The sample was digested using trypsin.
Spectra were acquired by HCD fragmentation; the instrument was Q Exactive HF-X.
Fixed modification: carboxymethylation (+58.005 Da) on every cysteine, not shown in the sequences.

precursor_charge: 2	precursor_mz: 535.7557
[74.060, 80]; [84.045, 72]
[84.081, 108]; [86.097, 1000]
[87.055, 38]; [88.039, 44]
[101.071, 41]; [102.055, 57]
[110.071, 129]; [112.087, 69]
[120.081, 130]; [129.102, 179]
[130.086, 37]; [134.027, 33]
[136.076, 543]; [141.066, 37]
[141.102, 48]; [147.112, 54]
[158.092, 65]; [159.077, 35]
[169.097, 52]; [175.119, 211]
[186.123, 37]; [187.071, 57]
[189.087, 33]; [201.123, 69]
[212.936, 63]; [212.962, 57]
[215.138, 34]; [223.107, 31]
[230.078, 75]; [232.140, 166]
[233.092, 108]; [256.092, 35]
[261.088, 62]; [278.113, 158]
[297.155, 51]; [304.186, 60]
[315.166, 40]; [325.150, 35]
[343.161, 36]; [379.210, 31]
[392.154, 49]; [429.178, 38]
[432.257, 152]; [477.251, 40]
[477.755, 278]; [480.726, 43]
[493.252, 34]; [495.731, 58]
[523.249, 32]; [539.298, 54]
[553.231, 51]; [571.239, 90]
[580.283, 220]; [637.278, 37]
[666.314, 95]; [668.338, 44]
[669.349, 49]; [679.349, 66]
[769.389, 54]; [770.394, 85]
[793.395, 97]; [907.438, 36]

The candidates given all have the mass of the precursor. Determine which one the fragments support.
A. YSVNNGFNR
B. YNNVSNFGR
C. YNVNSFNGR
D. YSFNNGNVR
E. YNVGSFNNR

YNNVSNFGR, option B. In terms of matched b and y ions, the counts are 3 for A, 10 for B, 7 for C, 2 for D and 4 for E.

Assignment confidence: 99%
Peak annotations:
mz,ion
87.055,N immonium
112.087,R-NH3 immonium
120.081,F immonium
136.076,Y immonium
158.092,y_1-NH3
175.119,y_1
232.140,y_2
261.088,b_2-NH3
278.113,b_2
379.210,y_3
392.154,b_3
493.252,y_4
580.283,y_5
679.349,y_6
793.395,y_7
907.438,y_8